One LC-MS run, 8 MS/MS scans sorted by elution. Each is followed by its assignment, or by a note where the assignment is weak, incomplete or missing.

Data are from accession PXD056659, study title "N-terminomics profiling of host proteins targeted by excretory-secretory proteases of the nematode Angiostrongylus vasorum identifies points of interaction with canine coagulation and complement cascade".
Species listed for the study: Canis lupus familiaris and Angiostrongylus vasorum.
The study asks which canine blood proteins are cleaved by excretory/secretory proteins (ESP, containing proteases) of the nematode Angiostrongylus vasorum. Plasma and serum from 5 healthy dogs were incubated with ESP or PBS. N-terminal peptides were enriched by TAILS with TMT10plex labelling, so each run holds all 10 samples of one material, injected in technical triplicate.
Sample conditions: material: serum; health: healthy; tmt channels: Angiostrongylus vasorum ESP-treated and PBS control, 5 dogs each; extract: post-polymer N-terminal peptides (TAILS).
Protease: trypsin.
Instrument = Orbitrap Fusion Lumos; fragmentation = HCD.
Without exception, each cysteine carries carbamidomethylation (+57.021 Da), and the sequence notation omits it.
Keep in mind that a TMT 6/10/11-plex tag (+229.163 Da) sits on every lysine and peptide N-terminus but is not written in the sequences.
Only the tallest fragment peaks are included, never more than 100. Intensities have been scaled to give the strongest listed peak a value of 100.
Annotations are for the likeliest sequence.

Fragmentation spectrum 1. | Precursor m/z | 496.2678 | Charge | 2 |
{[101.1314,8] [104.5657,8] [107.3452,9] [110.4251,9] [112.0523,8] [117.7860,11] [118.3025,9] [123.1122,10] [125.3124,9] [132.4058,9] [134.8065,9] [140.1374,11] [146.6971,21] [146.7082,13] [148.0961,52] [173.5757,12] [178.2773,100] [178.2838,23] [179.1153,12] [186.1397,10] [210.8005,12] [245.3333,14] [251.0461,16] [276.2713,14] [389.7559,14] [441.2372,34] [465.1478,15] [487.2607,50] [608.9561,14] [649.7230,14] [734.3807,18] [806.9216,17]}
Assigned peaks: none made
Likeliest peptide: not identified

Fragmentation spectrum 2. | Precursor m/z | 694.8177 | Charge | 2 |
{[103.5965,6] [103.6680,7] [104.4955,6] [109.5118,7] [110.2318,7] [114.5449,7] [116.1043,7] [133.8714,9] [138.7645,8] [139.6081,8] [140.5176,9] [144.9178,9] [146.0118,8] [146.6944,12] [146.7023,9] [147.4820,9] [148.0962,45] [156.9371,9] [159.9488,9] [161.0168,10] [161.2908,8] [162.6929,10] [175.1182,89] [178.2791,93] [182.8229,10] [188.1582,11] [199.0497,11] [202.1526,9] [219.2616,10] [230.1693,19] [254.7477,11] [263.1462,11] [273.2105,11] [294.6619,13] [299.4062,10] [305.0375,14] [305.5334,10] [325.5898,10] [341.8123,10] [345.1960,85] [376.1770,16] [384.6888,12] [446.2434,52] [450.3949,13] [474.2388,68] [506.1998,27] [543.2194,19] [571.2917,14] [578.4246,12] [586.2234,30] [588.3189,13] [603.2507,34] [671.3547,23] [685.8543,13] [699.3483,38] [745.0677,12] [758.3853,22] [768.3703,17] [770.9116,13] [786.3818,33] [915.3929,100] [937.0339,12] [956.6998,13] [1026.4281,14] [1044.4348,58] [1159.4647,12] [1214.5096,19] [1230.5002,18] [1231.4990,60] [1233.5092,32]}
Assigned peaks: none made
Likeliest peptide: no confident match

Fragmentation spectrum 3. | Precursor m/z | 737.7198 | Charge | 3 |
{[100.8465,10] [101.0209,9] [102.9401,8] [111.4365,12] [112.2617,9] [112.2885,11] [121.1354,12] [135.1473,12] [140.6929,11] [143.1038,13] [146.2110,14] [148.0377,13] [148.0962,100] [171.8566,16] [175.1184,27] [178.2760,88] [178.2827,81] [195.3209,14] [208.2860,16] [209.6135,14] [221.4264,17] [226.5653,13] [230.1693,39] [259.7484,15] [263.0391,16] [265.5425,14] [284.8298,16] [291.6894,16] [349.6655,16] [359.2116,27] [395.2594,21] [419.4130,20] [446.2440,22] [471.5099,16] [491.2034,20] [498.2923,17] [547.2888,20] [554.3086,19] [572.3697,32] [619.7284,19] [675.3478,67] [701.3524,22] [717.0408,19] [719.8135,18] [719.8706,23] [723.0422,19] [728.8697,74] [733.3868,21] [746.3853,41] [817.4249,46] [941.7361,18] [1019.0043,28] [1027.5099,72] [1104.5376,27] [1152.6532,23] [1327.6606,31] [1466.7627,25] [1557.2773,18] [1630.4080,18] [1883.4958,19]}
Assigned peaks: 175.1184 [y1 +R]; 395.2594 [y5++]; 554.3086 [y8++ +CSA]; 733.3868 [y12++]; 359.2116 [b1 +E]; 446.2440 [b2 +S]; 547.2888 [b3 +T]; 675.3478 [b4 +Q]; 746.3853 [b5 +A]; 817.4249 [b6 +A]; 1104.5376 [b9 +TGE]; 572.3697 [y3-NH3]; 230.1693 [tag ion]
Likeliest peptide: ESTQAATGECSATVGKR (prob. 95%)
PTMs: only the fixed ones | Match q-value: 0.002

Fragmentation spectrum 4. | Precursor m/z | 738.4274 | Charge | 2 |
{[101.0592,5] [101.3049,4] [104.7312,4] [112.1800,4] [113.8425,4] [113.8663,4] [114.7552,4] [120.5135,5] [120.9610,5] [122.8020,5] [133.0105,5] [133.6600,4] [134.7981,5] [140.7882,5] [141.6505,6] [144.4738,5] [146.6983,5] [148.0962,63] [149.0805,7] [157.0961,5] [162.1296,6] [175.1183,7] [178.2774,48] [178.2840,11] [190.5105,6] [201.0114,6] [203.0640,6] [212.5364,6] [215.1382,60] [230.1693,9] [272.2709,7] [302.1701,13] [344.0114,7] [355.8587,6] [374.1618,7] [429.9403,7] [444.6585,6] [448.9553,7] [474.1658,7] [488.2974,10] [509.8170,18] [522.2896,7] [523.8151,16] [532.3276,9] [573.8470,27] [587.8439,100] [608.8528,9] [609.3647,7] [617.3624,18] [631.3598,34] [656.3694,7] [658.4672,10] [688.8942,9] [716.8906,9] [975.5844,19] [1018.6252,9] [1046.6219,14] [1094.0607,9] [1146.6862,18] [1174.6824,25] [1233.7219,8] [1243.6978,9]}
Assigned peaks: 215.1382 [y2 +PV]; 302.1701 [y3 +S]; 658.4672 [b2 +AK]; 975.5844 [b5 +EST]; 488.2974 [b5++]; 1046.6219 [b6 +A]; 523.8151 [b6++]; 1174.6824 [b7 +Q]; 587.8439 [b7++]; 631.3598 [b8++ +S]; 1243.6978 [b8-H2O]; 1018.6252 [a6]; 1146.6862 [a7]; 230.1693 [tag ion]
Likeliest peptide: AKESTAQSPV (prob. 60%)

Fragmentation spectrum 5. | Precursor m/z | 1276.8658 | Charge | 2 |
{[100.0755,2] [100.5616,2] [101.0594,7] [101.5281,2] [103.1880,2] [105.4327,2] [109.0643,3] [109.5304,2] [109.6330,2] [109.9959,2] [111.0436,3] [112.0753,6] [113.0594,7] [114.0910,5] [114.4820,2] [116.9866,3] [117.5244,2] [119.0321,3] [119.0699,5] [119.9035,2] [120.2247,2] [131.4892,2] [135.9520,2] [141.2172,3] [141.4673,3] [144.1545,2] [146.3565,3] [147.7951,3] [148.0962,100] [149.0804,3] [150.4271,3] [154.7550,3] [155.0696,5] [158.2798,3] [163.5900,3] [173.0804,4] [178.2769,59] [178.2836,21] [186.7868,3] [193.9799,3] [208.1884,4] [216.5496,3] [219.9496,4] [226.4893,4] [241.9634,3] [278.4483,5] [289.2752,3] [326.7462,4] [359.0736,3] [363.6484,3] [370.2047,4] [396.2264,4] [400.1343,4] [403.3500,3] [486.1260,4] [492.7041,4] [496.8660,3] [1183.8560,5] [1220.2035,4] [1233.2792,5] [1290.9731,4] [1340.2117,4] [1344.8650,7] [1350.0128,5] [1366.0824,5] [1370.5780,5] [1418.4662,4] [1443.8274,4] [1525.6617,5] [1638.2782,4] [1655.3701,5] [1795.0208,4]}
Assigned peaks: none made
Likeliest peptide: unassigned

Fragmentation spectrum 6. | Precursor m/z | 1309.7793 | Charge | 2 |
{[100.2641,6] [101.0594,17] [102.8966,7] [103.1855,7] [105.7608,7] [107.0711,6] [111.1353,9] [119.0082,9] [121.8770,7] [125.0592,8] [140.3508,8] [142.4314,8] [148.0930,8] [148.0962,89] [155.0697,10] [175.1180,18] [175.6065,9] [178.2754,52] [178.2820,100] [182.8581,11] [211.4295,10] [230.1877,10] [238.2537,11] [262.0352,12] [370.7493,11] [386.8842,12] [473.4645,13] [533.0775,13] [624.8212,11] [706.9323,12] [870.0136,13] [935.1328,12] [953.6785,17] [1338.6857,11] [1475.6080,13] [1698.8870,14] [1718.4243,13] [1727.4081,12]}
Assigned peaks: none made
Likeliest peptide: no peptide assigned

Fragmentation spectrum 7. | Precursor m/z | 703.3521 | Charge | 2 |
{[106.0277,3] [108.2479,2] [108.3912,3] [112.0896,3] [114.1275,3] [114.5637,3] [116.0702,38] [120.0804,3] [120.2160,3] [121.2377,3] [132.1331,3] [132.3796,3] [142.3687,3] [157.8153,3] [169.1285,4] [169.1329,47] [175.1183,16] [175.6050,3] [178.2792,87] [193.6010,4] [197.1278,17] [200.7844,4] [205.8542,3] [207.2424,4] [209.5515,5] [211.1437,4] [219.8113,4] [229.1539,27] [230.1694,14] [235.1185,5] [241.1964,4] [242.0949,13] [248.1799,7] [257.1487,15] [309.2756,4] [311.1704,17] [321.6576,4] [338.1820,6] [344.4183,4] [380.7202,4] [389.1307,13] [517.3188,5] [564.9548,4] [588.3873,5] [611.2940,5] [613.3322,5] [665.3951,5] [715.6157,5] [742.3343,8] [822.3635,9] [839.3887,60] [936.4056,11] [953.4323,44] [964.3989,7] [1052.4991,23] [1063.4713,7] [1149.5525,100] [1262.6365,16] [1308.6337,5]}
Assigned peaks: none made
Likeliest peptide: unidentified

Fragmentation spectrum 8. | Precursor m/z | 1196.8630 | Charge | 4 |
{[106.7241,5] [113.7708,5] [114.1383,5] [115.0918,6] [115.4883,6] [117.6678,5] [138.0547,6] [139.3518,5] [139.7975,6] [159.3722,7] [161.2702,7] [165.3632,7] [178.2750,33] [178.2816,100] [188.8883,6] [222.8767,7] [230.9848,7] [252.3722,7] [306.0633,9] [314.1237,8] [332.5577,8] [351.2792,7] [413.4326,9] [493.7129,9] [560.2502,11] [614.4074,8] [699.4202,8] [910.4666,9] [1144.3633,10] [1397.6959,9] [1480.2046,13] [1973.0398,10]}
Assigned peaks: none made
Likeliest peptide: unknown